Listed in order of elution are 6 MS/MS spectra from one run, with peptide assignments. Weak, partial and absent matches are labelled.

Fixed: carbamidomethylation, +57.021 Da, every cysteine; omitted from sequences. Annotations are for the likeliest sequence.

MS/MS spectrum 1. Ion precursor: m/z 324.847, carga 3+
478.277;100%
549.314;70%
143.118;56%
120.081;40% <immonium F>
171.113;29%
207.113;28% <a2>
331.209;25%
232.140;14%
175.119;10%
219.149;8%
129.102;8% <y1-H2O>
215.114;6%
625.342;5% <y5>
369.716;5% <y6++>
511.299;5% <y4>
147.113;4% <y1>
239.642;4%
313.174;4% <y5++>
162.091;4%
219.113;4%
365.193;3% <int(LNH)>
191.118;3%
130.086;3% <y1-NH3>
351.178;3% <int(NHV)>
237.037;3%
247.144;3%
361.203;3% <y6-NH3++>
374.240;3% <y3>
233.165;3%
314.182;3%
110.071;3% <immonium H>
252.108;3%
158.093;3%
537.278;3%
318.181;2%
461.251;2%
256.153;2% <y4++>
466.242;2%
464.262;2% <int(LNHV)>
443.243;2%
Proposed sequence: SFLNHVQK (high, 95%)

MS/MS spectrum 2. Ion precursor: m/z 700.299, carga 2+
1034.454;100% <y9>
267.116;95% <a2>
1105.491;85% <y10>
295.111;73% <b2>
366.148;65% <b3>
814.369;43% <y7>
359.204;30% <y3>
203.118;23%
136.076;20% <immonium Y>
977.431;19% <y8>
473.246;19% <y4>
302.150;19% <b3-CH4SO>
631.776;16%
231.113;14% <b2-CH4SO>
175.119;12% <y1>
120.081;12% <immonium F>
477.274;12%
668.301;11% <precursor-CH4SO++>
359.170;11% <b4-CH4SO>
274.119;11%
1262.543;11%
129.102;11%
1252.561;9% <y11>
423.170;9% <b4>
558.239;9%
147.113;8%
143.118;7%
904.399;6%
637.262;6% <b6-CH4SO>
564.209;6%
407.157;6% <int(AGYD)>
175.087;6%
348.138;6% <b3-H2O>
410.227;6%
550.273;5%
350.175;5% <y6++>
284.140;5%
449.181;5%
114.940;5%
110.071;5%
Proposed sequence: M[+15.9949]FAGYDPENPSR (very high, 99%)

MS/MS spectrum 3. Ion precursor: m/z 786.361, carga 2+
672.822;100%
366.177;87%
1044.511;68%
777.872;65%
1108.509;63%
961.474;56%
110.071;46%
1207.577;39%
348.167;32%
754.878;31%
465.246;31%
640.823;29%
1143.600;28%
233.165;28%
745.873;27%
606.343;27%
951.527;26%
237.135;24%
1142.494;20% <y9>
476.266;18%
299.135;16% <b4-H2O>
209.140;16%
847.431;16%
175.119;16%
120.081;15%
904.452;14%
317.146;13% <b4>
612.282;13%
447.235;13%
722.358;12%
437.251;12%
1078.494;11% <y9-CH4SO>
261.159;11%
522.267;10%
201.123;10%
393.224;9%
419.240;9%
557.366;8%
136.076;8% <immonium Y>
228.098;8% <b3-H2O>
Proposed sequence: TGSAIGQQWM[+15.9949]YEGK (low, 60%)

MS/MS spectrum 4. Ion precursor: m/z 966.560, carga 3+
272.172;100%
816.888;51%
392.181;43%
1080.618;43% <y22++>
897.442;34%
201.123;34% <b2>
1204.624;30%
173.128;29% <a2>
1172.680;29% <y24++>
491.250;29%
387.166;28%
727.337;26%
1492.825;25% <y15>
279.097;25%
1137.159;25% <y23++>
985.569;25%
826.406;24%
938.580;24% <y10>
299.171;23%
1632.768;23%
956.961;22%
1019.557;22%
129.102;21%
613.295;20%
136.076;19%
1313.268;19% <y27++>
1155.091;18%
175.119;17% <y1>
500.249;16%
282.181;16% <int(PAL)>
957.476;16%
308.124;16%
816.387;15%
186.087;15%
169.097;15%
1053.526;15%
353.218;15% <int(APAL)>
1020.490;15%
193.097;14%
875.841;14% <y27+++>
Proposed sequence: TVAPALALGNAVVVKPNQNTPVVGGGLIAR with an M+1 precursor (high, 90%)

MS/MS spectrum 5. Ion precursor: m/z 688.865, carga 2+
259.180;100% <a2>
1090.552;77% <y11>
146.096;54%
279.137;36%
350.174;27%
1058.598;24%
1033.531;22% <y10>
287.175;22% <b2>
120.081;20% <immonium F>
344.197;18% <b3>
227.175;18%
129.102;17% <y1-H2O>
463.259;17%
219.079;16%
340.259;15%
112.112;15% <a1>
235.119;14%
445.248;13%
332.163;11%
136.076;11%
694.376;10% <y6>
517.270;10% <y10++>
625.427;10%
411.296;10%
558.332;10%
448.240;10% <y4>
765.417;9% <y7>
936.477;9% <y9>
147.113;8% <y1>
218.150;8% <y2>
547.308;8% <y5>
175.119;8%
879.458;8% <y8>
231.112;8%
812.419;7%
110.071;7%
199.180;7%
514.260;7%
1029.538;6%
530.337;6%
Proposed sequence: [+26.0157]-IFGPGNAFVTEAK (moderate, 75%)

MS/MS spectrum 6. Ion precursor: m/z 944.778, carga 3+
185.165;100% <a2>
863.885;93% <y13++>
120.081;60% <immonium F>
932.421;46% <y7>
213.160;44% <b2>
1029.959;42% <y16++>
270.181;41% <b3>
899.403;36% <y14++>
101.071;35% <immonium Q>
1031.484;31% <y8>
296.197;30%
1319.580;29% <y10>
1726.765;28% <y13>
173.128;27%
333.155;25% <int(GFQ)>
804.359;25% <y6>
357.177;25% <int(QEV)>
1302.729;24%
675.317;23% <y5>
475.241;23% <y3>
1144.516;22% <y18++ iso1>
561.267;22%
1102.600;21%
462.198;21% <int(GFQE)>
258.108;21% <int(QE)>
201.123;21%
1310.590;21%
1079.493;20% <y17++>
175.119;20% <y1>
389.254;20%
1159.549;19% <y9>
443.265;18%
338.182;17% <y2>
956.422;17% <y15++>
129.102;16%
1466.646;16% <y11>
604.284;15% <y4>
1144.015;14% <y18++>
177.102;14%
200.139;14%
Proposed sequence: VIGFQEVFNAPYFCQVQEAEHYR with an M+1 precursor (high, 90%); alternatively VIGFQ[+0.9840]EVFNAPYFCQVQEAEHYR (very low, 10%)

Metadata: Cleavage enzyme: trypsin. MS/MS on Orbitrap Exploris 480, fragmentation by HCD.